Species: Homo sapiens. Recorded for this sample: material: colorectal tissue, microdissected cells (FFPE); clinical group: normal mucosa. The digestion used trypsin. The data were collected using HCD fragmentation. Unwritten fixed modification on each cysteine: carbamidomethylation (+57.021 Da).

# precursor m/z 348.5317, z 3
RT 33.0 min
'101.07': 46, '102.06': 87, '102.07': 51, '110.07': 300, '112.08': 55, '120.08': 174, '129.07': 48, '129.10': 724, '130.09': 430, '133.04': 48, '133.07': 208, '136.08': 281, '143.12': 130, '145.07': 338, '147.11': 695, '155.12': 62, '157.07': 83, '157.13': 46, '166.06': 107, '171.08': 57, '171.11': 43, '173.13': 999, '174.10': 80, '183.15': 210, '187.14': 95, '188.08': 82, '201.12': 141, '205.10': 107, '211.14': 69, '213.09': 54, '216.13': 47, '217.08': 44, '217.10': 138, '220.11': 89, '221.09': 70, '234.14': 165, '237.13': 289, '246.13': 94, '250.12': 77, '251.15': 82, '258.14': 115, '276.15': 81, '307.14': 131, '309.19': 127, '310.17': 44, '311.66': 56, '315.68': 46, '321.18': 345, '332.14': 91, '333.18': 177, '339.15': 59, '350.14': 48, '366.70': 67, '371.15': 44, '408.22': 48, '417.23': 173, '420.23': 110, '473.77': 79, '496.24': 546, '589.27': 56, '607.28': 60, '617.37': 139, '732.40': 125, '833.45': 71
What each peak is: 147.11 y1, 617.37 y5, 309.19 y5^2, 732.40 y6, 366.70 y6^2, 833.45 y7, 417.23 y7^2, 473.77 y8^2, 211.14 b2, 129.10 y1-H2O, 130.09 y1-NH3, 408.22 y7-H2O^2, 496.24 b5-H2O, 183.15 a2, 101.07 imm Q
Peptide: PLTDSQRVK, 0.99
Modified residues: none | Molecular formula: C44H78N14O15 | Precursor error: -3.7 ppm | Backbone bonds with an ion: 5 of 8 | Order not shown by the fragments: S5-V8